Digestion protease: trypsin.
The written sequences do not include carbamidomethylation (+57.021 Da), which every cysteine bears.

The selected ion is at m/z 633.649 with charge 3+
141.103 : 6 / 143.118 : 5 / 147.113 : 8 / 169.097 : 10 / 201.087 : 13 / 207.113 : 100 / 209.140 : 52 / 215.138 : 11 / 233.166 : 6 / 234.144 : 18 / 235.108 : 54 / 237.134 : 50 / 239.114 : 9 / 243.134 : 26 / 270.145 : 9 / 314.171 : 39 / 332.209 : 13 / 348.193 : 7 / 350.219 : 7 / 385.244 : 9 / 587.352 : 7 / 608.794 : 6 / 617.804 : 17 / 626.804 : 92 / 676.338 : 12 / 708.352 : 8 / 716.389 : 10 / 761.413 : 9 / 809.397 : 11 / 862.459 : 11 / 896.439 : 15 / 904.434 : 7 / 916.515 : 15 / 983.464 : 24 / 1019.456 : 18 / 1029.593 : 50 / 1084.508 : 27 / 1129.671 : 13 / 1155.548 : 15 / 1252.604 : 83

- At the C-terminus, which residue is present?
  Lysine [K].

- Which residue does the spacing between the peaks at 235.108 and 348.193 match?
  The gap is 113.085, which matches leucine or isoleucine (L/I), residue mass 113.084.

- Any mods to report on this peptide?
  No, none.

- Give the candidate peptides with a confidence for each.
  1. SFLEAVPATSSTSSGKDSK (very strong, 99%)

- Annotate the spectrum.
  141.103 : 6 int PA-CO / 143.118 : 5 none / 147.113 : 8 y1 / 169.097 : 10 int PA / 201.087 : 13 int EA / 207.113 : 100 a2 / 209.140 : 52 none / 215.138 : 11 int LE-CO / 233.166 : 6 none / 234.144 : 18 y2 / 235.108 : 54 b2 / 237.134 : 50 none / 239.114 : 9 none / 243.134 : 26 int LE / 270.145 : 9 int PAT / 314.171 : 39 int LEA / 332.209 : 13 none / 348.193 : 7 b3 / 350.219 : 7 none / 385.244 : 9 none / 587.352 : 7 none / 608.794 : 6 none / 617.804 : 17 y13-H2O^2+ / 626.804 : 92 y13^2+ / 676.338 : 12 y14^2+ / 708.352 : 8 y7 / 716.389 : 10 none / 761.413 : 9 none / 809.397 : 11 y8 / 862.459 : 11 none / 896.439 : 15 y9 / 904.434 : 7 none / 916.515 : 15 none / 983.464 : 24 y10 / 1019.456 : 18 none / 1029.593 : 50 none / 1084.508 : 27 y11 / 1129.671 : 13 none / 1155.548 : 15 y12 / 1252.604 : 83 y13
Apparently also in the isolation window: HVITVEGIGNVK/2 at m/z 633.36, with b2 237.134, b3 350.219, y6 587.352, y7 716.389, y9 916.515, y10 1029.593